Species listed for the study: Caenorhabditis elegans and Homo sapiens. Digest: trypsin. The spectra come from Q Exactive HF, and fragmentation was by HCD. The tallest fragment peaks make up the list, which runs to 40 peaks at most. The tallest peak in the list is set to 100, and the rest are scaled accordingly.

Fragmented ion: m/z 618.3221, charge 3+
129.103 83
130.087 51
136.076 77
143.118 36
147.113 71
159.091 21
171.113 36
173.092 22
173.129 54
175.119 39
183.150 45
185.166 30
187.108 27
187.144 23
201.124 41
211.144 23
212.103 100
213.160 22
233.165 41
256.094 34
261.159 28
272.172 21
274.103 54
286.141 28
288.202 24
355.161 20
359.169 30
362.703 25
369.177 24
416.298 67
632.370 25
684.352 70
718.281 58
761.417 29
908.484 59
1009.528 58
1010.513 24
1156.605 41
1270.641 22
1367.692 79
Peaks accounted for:
147.113	y1
416.298	y3
632.370	y5
761.417	y6
908.484	y7
1009.528	y8
1156.605	y9
1270.641	y10
1367.692	y11
684.352	y11(2+)
171.113	b2
286.141	b3
129.103	y1-18
130.087	y1-17
369.177	b4-18
143.118	a2
173.129	int. TV-28
201.124	int. TV
212.103	int. PN
256.094	int. GDT-18
274.103	int. GDT
359.169	int. PNF
Interpretation: LGDTVPNFTFETDLRK (firm, 99%)
Modifications: none; Chemical formula: C83H129N21O27; Monoisotopic mass: 1851.9367 Da; Error: +4.2 ppm; Explained intensity: 66%; Bond coverage: 11 of 15; Species: Caenorhabditis elegans; Order not fixed by the main ion series: L1-G2, T4-V5, T12-D13, L14-R15